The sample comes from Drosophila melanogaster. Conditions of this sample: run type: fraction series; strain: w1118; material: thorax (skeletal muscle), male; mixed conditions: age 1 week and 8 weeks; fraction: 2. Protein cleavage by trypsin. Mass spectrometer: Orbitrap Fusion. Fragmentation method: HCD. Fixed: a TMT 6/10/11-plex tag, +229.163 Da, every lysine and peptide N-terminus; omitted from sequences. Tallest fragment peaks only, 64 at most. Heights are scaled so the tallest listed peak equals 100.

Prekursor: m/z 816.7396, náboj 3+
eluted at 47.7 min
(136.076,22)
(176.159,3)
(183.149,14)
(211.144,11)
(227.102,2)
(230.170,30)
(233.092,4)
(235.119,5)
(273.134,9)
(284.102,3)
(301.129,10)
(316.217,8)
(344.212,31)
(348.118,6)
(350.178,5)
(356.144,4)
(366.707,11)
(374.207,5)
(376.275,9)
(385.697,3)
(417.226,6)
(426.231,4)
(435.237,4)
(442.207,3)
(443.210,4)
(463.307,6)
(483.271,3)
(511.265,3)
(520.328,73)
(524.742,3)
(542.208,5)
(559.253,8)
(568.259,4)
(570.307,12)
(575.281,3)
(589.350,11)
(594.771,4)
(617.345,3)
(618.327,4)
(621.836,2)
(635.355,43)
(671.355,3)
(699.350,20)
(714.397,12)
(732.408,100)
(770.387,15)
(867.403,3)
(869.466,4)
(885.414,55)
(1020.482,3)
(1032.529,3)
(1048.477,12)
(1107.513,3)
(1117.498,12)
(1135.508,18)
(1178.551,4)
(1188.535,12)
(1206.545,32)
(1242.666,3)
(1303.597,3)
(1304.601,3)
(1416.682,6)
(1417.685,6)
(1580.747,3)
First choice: NPEEADYSAPIYHPDGSK [0.99]
Mods: only the fixed ones
Formula: C103[13C]8H164N24[15N]2O36
Monoisotopic mass: 2447.2011 Da
Mass error: -1.7 ppm
Matched intensity: 90%
Observed mass: 2447.197 Da
Residues whose order the peaks leave open: P2-E3
Identified fragments: 136.076 [imm. Y] | 183.149 [PI-CO internal] | 211.144 [PI internal] | 227.102 [PE internal] | 230.170 [tag ion] | 235.119 [HP internal] | 273.134 [YH-CO internal] | 301.129 [YH internal] | 316.217 [a1] | 344.212 [b1] | 356.144 [PEE internal] | 366.707 [y5²⁺] | 374.207 [PIY internal] | 376.275 [y1] | 426.231 [y6-H2O²⁺] | 435.237 [y6²⁺] | 463.307 [y2] | 511.265 [PIYH internal] | 520.328 [y3] | 542.208 [PEEAD internal] | 570.307 [b3] | 617.345 [y4-H2O] | 618.327 [y4-NH3] | 621.836 [y9²⁺] | 635.355 [y4] | 671.355 [a4] | 699.350 [b4] | 714.397 [y5-H2O] | 732.408 [y5] | 770.387 [b5] | 867.403 [b6-H2O] | 869.466 [y6] | 885.414 [b6] | 1020.482 [a7] | 1032.529 [y7] | 1048.477 [b7] | 1107.513 [a8] | 1117.498 [b8-H2O] | 1135.508 [b8] | 1178.551 [a9] | 1188.535 [b9-H2O] | 1206.545 [b9] | 1242.666 [y9] | 1303.597 [b10] | 1304.601 [b10+i] | 1416.682 [b11] | 1417.685 [b11+i]